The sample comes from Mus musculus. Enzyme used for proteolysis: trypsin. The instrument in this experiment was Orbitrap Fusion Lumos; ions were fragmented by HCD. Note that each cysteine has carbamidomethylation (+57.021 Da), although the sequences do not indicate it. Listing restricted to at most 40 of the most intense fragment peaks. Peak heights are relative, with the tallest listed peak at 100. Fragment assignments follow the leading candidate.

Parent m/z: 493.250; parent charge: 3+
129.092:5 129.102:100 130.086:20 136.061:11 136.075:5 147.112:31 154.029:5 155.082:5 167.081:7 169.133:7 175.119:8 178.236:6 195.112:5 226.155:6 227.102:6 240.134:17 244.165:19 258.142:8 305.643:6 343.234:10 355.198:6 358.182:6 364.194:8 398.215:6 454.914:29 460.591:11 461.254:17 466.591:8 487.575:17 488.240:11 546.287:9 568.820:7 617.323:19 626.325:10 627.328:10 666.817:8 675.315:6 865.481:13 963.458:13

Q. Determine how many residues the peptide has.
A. It contains 12 residues.

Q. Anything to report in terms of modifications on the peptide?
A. Yes, it is modified: phosphorylation on S9.

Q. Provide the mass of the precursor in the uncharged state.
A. Computed: 1476.728 Da. Method: (m/z − 1.00728) × 3.

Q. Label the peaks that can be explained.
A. 129.102 (y1-H2O) | 130.086 (y1-NH3) | 147.112 (y1) | 240.134 (b2-H2O) | 258.142 (b2) | 343.234 (y3) | 355.198 (int. EKP) | 460.591 (precursor-H3PO4^3) | 487.575 (precursor-NH3^3) | 546.287 (y9^2) | 617.323 (b11-H3PO4^2) | 626.325 (y11-H3PO4^2) | 666.817 (y11-NH3^2) | 675.315 (y11^2) | 865.481 (y8-H3PO4) | 963.458 (y8)

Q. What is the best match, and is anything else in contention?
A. KEEKPEVQS[+79.9663]PVK
Match probability: 98%

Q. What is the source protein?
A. (E3-independent) E2 ubiquitin-conjugating enzyme UBE2O (Ube2o, Q6ZPJ3), residues 885 to 896.

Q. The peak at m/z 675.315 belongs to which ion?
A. The peak at m/z 675.315 is the ion y11^2, which here means the last 11 residues (EEKPEVQSPVK), charge 2+.

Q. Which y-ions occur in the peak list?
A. y1, y3, y8, y9 and y11.